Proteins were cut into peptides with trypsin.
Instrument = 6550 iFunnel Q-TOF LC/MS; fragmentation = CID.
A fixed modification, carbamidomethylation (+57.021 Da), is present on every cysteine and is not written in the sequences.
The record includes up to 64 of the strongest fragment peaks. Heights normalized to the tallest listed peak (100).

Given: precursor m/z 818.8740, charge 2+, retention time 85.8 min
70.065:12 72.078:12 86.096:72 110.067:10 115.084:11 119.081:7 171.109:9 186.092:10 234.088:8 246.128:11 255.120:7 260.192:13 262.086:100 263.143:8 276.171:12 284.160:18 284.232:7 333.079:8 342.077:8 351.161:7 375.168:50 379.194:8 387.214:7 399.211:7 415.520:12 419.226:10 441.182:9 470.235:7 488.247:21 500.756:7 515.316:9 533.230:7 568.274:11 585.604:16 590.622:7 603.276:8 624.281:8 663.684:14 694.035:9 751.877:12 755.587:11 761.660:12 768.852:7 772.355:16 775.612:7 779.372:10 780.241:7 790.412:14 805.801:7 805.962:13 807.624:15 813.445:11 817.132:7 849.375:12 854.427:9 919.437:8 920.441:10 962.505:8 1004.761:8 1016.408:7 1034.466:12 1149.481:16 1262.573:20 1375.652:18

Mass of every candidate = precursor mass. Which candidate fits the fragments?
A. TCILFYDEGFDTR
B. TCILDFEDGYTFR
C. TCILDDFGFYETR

Answer: C (TCILDDFGFYETR). For the b and y ions, the match counts are 7 for A, 8 for B and 12 for C.

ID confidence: very strong
Peak labels:
y(2) 276.171
y(4) 568.274
y(6) 772.355
y(7) 919.437
y(8) 1034.466
y(9) 1149.481
y(10) 1262.573
y(11) 1375.652
b(2) 262.086
b(3) 375.168
b(4) 488.247
b(5) 603.276
b(4)-H2O 470.235
a(2) 234.088
immonium L/I 86.096